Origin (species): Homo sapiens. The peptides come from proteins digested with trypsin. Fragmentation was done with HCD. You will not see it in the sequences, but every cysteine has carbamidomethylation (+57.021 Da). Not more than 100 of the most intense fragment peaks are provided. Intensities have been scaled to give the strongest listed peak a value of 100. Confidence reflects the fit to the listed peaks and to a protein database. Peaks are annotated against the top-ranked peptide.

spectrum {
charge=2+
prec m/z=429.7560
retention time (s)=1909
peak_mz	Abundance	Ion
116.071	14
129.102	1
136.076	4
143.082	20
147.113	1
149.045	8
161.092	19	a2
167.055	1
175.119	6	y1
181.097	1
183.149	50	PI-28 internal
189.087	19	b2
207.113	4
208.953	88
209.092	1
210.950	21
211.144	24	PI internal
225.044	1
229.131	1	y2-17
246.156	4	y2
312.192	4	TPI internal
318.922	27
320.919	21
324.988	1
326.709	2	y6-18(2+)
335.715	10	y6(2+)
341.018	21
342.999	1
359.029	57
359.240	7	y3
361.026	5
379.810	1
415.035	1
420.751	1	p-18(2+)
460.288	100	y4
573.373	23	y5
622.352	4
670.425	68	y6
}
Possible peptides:
1. STPITIAR (prob. 99%)
Calculated monoisotopic mass: 857.4971 Da | Precursor error: +0.4 ppm | Bonds covered: 6 of 7 | Protein: Tribbles homolog 2 (TRIB2, Q92519) | Position in protein: 6-13 | Species: Homo sapiens | Precursor neutral mass: 857.497 Da